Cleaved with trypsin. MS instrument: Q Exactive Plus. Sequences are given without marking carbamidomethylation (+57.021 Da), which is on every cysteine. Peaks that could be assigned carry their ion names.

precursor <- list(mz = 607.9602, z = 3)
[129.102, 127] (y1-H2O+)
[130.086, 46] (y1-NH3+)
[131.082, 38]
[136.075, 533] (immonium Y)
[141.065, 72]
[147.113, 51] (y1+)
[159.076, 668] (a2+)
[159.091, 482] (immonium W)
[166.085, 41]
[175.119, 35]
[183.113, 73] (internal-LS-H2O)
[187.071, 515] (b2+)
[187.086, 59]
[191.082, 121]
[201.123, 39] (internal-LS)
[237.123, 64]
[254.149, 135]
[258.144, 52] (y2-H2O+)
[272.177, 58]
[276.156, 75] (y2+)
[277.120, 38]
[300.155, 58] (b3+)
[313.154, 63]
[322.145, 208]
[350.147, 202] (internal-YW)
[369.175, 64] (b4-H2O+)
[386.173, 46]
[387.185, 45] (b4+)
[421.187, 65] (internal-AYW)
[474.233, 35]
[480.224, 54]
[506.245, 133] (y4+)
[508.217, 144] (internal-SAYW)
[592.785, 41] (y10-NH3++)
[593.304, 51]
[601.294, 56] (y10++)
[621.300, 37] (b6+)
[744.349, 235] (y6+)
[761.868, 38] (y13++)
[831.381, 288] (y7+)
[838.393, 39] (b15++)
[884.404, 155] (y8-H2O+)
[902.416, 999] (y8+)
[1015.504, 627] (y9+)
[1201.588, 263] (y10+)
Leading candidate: DALSAYWIASHTTEEK
Confidence in the match: 99%
PTMs: none
Molecular formula: C81H120N20O28
Explained intensity: 85%
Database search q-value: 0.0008
Measured neutral mass: 1820.859 Da
Specificity: one end was not made by the enzyme